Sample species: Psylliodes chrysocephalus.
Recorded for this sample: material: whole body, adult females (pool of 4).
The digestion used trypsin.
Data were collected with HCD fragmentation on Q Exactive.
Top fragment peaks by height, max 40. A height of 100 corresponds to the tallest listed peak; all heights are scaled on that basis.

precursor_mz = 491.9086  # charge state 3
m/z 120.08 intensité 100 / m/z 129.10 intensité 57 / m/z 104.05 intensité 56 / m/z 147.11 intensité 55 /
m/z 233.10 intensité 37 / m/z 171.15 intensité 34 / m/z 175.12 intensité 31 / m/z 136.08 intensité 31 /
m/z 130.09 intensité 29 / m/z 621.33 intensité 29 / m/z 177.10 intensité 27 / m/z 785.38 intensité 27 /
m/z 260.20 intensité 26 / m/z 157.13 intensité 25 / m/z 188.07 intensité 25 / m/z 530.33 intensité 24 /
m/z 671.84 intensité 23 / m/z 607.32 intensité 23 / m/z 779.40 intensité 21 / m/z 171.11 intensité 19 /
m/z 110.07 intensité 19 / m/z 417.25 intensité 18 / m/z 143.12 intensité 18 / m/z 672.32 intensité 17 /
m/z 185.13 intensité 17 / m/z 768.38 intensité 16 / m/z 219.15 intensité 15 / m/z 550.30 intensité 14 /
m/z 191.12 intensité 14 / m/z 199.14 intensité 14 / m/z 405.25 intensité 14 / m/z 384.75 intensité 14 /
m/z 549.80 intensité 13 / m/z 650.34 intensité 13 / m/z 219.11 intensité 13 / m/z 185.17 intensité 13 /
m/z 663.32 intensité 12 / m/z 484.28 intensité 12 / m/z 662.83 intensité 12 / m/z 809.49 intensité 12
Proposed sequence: MEDMSAHADLLLK
ID confidence: 99%
Explained intensity: 42%
Backbone bonds with an ion: 7 of 12
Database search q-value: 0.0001
Protein's organism: Psylliodes chrysocephalus
Fragment ions: 104.05 = imm M | 110.07 = imm H | 129.10 = y1-H2O | 130.09 = y1-NH3 | 147.11 = y1 | 233.10 = a2 | 260.20 = y2 | 405.25 = y7++ | 484.28 = y9++ | 549.80 = y10++ | 550.30 = y10++ iso1 | 607.32 = y11++ | 662.83 = y12-H2O++ | 663.32 = y12-NH3++ | 671.84 = y12++ | 809.49 = y7